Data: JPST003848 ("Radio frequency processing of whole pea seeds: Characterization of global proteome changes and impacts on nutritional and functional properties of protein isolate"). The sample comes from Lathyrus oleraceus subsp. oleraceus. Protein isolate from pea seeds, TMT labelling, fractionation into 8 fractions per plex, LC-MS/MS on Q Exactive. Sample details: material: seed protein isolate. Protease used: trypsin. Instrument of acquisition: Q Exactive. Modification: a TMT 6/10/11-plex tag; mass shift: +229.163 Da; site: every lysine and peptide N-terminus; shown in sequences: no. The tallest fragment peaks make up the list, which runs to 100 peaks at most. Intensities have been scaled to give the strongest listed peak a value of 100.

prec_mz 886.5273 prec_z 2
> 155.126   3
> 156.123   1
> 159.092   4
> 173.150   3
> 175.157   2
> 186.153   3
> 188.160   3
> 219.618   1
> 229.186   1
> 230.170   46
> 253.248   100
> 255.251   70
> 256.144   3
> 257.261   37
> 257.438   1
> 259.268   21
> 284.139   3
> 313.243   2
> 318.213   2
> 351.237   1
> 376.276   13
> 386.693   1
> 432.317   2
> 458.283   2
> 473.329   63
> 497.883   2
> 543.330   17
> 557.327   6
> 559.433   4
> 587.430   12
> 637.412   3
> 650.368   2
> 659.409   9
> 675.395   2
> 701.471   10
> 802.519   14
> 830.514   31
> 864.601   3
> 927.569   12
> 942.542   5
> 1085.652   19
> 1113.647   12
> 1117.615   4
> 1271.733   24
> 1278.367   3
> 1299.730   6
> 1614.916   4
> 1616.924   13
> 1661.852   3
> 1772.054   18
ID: KNEPWWPK
How sure: 99%
Molecular formula: C77[13C]12H133N16[15N]3O18
Calculated mass: 1771.0390 Da
Bonds covered: 7 of 7
Order not fixed by the main ion series: none
Interpreted peaks:
m/z 473.329: y2
m/z 230.170: whole tag
m/z 830.514: b3
m/z 1271.733: a6
m/z 1085.652: a5
m/z 1772.054: parent
m/z 802.519: a3
m/z 376.276: y1
m/z 927.569: b4
m/z 1113.647: b5
m/z 587.430: b1
m/z 701.471: b2
m/z 659.409: y3
m/z 1299.730: b6
m/z 557.327: b5^2
m/z 942.542: y5
m/z 559.433: a1
m/z 159.092: imm W
m/z 650.368: b6^2